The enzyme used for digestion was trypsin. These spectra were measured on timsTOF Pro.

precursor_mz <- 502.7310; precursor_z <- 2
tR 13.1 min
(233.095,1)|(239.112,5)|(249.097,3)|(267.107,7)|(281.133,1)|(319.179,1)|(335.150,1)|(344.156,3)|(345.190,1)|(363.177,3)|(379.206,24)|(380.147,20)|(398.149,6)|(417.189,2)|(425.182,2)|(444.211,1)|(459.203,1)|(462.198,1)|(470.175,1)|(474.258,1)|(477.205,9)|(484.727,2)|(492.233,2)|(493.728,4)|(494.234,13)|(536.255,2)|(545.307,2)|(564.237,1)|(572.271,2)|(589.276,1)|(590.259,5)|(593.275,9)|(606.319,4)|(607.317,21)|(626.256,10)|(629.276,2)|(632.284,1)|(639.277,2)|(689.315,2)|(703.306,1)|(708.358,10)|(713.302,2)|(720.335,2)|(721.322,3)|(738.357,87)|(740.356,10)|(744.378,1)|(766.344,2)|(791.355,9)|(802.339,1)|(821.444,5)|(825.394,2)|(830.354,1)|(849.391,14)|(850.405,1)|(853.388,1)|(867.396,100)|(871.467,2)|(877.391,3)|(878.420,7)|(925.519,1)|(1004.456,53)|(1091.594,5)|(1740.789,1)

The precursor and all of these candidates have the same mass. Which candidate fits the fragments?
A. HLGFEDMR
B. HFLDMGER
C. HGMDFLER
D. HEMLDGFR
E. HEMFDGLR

It is D, HEMLDGFR. Matched b and y ions: 2 for A, 4 for B, 2 for C, 9 for D and 6 for E.

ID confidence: 0.99
Annotation: 239.112 a2 | 249.097 b2-H2O | 267.107 b2 | 379.206 y3 | 398.149 b3 | 477.205 y4-NH3 | 493.728 precursor-H2O 2+ | 494.234 y4 | 607.317 y5 | 626.256 b5 | 721.322 y6-NH3 | 738.357 y6 | 830.354 b7 | 849.391 y7-H2O | 867.396 y7 | 1004.456 precursor